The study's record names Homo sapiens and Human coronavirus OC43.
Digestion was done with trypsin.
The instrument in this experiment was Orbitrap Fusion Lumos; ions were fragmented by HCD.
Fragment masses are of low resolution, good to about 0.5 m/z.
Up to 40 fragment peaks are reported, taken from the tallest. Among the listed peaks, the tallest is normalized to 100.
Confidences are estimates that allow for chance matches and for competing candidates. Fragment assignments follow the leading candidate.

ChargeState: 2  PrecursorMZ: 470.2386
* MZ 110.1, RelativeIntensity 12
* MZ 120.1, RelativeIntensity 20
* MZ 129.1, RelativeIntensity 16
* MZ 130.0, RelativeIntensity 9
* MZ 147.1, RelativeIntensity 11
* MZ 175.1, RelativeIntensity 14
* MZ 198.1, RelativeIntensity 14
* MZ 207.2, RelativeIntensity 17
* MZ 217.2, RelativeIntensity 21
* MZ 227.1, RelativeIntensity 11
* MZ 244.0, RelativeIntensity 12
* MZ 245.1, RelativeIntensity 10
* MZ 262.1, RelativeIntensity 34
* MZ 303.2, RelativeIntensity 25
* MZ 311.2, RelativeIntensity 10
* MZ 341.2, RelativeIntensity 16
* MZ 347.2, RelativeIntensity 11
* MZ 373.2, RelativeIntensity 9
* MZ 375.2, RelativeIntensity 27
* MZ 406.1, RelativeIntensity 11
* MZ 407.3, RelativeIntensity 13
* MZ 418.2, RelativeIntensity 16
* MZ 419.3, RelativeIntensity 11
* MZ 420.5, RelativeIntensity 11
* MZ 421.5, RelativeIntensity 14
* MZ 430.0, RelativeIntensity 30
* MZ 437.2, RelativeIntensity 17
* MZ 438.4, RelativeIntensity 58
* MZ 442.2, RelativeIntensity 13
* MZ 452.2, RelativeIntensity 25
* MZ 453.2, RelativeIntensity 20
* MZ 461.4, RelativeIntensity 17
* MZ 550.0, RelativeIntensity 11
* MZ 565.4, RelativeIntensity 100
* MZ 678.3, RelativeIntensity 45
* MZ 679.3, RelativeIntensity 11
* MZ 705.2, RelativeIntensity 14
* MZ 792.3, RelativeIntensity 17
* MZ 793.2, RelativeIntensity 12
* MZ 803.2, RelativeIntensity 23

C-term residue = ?
Lysine, i.e. K.

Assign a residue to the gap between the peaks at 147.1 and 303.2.
The spacing comes out at 156.1. That corresponds to arginine (R), residue mass 156.1.

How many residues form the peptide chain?
Length: 7 residues.

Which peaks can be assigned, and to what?
129.1: y1-H2O | 147.1: y1 | 244.0: b2-H2O | 262.1: b2 | 303.2: y2 | 347.2: a3 | 375.2: b3 | 418.2: y3 | 461.4: precursor-H2O^2 | 565.4: y4 | 678.3: y5 | 679.3: y5 M+1 | 792.3: y6

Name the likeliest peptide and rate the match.
M(ox)NIFDRK
Estimated confidence: 99%

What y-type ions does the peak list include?
y1, y2, y3, y4, y5 and y6.

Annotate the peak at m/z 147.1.
For m/z 147.1, the assignment is y1: the last residue (K), charge 1+.